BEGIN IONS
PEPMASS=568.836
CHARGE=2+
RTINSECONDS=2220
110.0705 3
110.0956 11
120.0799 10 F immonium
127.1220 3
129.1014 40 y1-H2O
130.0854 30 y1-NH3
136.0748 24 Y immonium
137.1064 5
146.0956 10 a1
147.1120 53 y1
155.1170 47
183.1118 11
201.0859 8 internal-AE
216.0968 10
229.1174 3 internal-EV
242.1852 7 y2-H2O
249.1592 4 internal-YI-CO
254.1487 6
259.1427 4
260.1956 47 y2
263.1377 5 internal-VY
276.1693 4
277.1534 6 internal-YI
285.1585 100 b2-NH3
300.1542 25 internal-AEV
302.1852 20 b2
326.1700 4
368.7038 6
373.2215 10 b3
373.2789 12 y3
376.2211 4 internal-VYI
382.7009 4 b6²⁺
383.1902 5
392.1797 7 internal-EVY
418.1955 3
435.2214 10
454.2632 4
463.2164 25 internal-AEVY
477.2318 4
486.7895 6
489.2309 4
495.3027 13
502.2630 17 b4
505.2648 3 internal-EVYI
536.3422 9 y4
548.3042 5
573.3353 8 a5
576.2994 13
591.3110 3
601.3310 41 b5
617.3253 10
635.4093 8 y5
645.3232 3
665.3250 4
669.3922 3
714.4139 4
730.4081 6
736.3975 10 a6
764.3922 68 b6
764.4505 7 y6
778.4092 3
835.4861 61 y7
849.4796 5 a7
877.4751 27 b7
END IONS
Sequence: [Delta:H(2)C(2)]-FKAEVYILK, 90%
PTMs: an acetaldehyde adduct on the N-terminus
Monoisotopic mass: 1135.6641 Da
Share of listed intensity explained: 76%
Bond coverage: 7 of 8
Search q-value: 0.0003
From protein: Elongation factor Tu (tuf, A5FIJ9)

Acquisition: The sample is from Flavobacterium johnsoniae UW101. Proteins were subjected to digestion with trypsin. Spectra from Orbitrap Fusion Lumos.